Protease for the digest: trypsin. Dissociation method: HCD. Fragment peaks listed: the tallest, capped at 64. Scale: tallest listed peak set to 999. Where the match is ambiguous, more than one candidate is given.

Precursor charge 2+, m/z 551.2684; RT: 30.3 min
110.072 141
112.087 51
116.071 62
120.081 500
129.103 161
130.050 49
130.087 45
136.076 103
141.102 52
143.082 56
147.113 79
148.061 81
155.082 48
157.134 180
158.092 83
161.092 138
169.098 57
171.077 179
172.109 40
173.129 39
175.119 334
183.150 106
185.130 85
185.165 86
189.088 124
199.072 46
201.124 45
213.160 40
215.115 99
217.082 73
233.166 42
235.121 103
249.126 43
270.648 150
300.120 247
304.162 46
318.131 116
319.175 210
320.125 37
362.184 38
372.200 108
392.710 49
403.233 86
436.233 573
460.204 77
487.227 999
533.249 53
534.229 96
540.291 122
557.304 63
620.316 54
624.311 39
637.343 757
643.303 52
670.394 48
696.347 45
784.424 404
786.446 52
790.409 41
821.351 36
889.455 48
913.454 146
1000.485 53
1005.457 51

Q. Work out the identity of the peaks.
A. 175.119 y1; 304.162 y2; 403.233 y3; 540.291 y4; 270.648 y4^2+; 637.343 y5; 319.175 y5^2+; 392.710 y6^2+; 913.454 y7; 1000.485 y8; 189.088 b2; 318.131 b3; 158.092 y1-NH3; 620.316 y5-NH3; 171.077 b2-H2O; 300.120 b3-H2O; 161.092 a2; 199.072 int(SE-H2O); 217.082 int(SE); 235.121 int(PH); 110.072 immonium H; 112.087 immonium R-NH3; 120.081 immonium F

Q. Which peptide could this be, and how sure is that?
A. TSEFPHVER - 99%

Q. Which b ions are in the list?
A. b2 and b3.